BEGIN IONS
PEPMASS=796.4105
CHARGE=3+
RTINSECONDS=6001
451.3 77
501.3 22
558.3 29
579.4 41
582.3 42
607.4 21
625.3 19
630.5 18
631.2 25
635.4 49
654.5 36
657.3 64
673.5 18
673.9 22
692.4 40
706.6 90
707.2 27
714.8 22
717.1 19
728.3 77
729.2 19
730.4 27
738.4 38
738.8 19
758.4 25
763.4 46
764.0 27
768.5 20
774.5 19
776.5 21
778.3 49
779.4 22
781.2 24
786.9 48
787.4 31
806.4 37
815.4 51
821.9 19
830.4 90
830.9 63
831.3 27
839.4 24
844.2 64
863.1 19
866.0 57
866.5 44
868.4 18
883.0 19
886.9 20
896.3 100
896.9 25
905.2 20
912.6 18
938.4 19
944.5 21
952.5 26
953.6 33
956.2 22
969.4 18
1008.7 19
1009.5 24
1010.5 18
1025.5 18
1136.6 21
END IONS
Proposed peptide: [+42.0106]-MDLVGVASPEPGTAAAWGPSK[+304.2071]
Confidence in the match: almost certain, 99%
PTMs: acetylation on the N-terminus and a TMTpro tag on K21
Formula: C100[13C]7H168N24[15N]2O33S
Calculated mass: 2386.2163 Da
Error: -2.8 ppm
Matched intensity: 36%
Cleavages seen: 11 of 20
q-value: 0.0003
Protein match: Serine/threonine-protein kinase RIO3 (RIOK3, O14730)
Location: 1-21
Residues the ladder does not order: M1-V4, G12-W17, P19-S20
What each peak is:
y1: 451.3
y3: 635.4
y4: 692.4
y10++: 625.3
y11++: 673.9
y12++: 738.4
y13++: 786.9
y14++: 830.4
y15++: 866.0
y17++: 944.5
b4: 501.3
b5: 558.3
b6: 657.3
b7: 728.3
b8: 815.4
b20++: 969.4
b17-H2O++: 839.4
b7 isotope: 729.2

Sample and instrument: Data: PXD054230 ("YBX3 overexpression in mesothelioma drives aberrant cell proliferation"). Taxonomy: Homo sapiens. Protein digestion was performed with trypsin. How were the spectra acquired? On Orbitrap Fusion Lumos, using CID. Low-resolution MS/MS; allow 0.5 m/z on fragment masses.